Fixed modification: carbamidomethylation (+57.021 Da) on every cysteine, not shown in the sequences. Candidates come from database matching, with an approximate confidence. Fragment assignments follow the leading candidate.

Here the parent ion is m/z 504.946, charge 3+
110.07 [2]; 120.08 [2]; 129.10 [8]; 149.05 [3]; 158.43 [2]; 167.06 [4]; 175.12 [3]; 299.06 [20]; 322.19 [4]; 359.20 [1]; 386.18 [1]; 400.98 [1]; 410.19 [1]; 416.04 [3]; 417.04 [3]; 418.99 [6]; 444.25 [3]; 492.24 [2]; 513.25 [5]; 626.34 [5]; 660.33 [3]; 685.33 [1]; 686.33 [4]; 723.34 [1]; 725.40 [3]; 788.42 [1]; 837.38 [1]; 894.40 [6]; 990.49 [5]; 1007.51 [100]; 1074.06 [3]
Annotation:
mz,ion
175.12,y1
513.25,y5
626.34,y6
725.40,y7
660.33,b5
788.42,b6
444.25,b7(2+)
120.08,b2-NH3(2+)
110.07,imm(H)
Interpretation: RVMCIKVLGGSHR
ID confidence: 90%
Molecular formula: C63H113N23O16S2; Calculated mass: 1511.8177 Da; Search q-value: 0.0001; Source protein: Large ribosomal subunit protein uL14 (rplN, P0ADY5); Measured neutral mass: 1511.816 Da; Order not shown by the fragments: R1-I5, G9-H12

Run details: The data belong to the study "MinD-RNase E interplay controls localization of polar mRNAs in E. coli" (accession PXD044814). This one is from Escherichia coli. Sample details: strain: chi1488 (minicell-producing); material: minicells (cell poles); extract: anti-GFP pull-down of MS2-GFP-bound RNA, on-bead tryptic digest. Proteins were digested with trypsin. Acquisition instrument: Q Exactive Plus. Fragment m/z values are singly charged equivalents where a charge could be assigned, and as recorded otherwise.